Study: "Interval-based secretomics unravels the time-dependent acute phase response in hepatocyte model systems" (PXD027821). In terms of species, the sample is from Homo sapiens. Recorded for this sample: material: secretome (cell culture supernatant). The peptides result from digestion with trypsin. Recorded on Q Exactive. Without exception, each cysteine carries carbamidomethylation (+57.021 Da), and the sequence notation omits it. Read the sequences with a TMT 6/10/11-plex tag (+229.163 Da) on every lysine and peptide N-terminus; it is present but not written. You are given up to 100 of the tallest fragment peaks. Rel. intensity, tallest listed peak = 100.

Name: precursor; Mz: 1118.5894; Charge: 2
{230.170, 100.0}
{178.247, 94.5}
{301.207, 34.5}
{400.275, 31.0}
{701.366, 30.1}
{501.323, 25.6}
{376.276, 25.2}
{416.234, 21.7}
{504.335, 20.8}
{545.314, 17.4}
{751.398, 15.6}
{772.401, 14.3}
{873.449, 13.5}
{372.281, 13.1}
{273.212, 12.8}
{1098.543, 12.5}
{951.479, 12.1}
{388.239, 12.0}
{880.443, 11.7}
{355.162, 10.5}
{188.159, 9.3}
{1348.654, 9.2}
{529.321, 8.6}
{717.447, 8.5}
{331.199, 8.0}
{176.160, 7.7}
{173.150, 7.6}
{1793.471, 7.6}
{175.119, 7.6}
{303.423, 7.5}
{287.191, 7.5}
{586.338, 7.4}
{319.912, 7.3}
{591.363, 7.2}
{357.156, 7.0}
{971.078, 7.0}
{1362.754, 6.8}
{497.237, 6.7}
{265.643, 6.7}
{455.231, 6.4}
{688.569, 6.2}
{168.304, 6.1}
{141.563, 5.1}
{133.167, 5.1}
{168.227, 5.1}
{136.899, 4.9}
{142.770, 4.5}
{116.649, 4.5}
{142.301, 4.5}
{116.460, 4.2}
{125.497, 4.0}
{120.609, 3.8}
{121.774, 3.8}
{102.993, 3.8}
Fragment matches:
- 376.276: y1 +K
- 504.335: y2 +Q
- 591.363: y3 +S
- 751.398: y4 +C
- 880.443: y5 +E
- 951.479: y6 +A
- 1098.543: y7 +F
- 301.207: b1 +A
- 400.275: b2 +V
- 501.323: b3 +T
- 273.212: a1
- 372.281: a2
- 355.162: internal PEQ
- 230.170: whole tag
Candidates:
1. AVTPSPEQVFAECSQK, probability 0.99
Calculated monoisotopic mass: 2235.1611 Da
Precursor error: +1.4 ppm
Intensity explained: 45%
Bond coverage: 10 of 15
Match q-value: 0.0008
Protein match: Zinc finger ZZ-type and EF-hand domain-containing protein 1 (ZZEF1, O43149)
Protein positions: 2072-2087
Order not shown by the fragments: P4-V9